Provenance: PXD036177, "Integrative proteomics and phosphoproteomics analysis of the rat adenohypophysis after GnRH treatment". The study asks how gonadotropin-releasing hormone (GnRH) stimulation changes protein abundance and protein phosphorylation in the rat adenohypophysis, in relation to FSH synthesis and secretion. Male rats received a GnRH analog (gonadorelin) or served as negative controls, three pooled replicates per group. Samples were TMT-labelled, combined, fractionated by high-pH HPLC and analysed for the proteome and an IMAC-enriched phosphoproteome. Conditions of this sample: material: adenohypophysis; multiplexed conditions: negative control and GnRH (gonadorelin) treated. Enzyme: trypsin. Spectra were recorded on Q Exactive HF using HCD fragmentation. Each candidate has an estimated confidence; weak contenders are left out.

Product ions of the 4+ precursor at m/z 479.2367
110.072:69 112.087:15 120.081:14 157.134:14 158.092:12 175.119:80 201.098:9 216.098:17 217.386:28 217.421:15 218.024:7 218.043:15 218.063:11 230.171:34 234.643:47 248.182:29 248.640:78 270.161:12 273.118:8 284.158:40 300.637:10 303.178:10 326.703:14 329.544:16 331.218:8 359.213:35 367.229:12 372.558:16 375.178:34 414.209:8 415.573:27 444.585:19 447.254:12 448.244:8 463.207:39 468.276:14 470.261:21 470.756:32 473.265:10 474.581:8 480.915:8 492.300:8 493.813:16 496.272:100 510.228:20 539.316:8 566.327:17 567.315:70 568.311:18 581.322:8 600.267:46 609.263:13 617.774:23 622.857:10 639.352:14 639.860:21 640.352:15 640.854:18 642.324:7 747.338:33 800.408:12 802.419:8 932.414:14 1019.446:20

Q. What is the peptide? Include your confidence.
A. [TMT6plex]-EHAITNSGQFHC[Carbamidomethyl]QR, 0.99

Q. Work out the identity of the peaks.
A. 110.072 -> imm(H), 112.087 -> imm(R-NH3), 120.081 -> imm(F), 158.092 -> y1-NH3, 175.119 -> y1, 216.098 -> int. TN, 230.171 -> tag ion, 248.640 -> b2²⁺, 273.118 -> int. SGQ, 284.158 -> b3²⁺, 300.637 -> y4²⁺, 303.178 -> y2, 331.218 -> a1, 359.213 -> b1, 448.244 -> b6²⁺, 463.207 -> y3, 468.276 -> a2, 496.272 -> b2, 510.228 -> y8²⁺, 539.316 -> a3, 567.315 -> b3, 600.267 -> y4, 609.263 -> y10-NH3²⁺, 617.774 -> y10²⁺, 747.338 -> y5, 932.414 -> y7, 1019.446 -> y8

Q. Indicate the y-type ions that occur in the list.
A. y1, y2, y3, y4, y5, y7, y8 and y10.

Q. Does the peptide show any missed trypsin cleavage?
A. Count: 0.

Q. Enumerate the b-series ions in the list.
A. b1, b2, b3 and b6.

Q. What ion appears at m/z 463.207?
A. You are looking at y3 at m/z 463.207, which corresponds to the last 3 residues (CQR), charge 1+.